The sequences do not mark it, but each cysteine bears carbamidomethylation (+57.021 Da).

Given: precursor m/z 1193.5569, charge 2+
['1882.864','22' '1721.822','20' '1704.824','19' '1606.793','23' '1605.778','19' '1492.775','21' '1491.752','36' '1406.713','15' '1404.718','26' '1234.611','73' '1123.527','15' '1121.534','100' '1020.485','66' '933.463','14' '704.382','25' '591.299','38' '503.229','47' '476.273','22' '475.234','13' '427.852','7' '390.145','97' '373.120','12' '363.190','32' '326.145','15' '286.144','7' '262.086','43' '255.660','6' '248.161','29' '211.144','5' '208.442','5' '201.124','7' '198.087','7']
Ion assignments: {"y2 +TK": 248.161, "y3 +D": 363.190, "y4 +I": 476.273, "y5 +D": 591.299, "y6 +L": 704.382, "y9 +SND": 1020.485, "y10 +T": 1121.534, "y11 +L": 1234.611, "y13 +GL": 1404.718, "y14 +S": 1491.752, "b2 +M[Oxidation]N": 262.086, "b3 +Q": 390.145, "b4 +L": 503.229, "b2-64": 198.087, "b3-64": 326.145, "b3-17": 373.120, "a4": 475.234}
Ranked matches:
#1 M[Oxidation]NQLYDNSGLLTSNDLDIDTK [99%]
Mods: oxidation on M1
Calculated monoisotopic mass: 2385.1006 Da
Mass error: -0.6 ppm
Matched intensity: 77%
Bonds covered: 13 of 20
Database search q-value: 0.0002
Source protein: U3 small nucleolar RNA-associated protein 11 (CAALFM_CR03360WA, Q59UH8)
Protein positions: 164-184
Order not fixed by the main ion series: M1-N2, Y5-N7, G9-L10, S13-D15, T20-K21

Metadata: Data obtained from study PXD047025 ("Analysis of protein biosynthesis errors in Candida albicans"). The sample material stems from Candida albicans. The proteins were cleaved with trypsin. Instrument = Q Exactive.